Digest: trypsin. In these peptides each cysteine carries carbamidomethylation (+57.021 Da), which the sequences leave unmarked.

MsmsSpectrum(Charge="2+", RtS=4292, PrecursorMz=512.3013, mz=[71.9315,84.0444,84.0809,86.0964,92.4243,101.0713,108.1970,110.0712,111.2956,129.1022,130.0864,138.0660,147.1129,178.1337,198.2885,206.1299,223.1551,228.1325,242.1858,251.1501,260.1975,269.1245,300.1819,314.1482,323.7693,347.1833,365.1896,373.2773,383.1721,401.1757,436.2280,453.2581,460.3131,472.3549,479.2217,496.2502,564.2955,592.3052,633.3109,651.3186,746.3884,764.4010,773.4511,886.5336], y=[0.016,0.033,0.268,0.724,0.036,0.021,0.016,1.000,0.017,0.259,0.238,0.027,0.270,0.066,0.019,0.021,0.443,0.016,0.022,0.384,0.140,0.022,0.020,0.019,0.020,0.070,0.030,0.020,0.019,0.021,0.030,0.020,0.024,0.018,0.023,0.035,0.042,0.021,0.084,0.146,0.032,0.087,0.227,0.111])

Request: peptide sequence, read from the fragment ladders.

The precursor is at m/z 512.3013, its charge is 2+, and its neutral mass is 1022.588 Da.

We read the y series from the C-terminus, starting from water plus a proton (19.018):
y1 147.1129: +128.0951 = K
y2 260.1975: +113.0846 = L/I
y3 373.2773: +113.0798 = L/I
y4 460.3131: +87.0358 = S
y 773.4511: +313.1380 = a gap, not read here
y 886.5336: +113.0825 = L/I
Intact peptide (MH+) less the final y ion: 137.06 = H

Take a proton (1.007) as the start and read the b series from the N-terminus:
b2 251.1501: +250.1428 = perhaps H + L/I (order unknown)
b3 365.1896: +114.0395 = N
b4 436.2280: +71.0384 = A
b5 564.2955: +128.0675 = Q
b6 651.3186: +87.0231 = S
b7 764.4010: +113.0824 = L/I
What remains between the final b ion and the whole peptide (MH+, less water)? 241.18 = perhaps K + L/I (order unknown)

HLNAQSLLK is the matched peptide, and its calculated mass is 1022.587 Da. The masses do not tell L from I, so that choice is not read from the ladders.

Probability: 99%
What each peak is: 147.1129 y1 +K; 260.1975 y2 +L; 373.2773 y3 +L; 460.3131 y4 +S; 773.4511 y7 +NAQ; 886.5336 y8 +L; 251.1501 b2 +HL; 365.1896 b3 +N; 436.2280 b4 +A; 564.2955 b5 +Q; 651.3186 b6 +S; 764.4010 b7 +L; 129.1022 y1-H2O; 130.0864 y1-NH3; 242.1858 y2-H2O; 347.1833 b3-H2O; 633.3109 b6-H2O; 746.3884 b7-H2O; 223.1551 a2; 228.1325 int. LN; 314.1482 int. NAQ; 401.1757 int. NAQS; 84.0444 Imm-Q-NH3; 84.0809 Imm-K-NH3; 86.0964 Imm-L/I; 101.0713 Imm-Q; 110.0712 Imm-H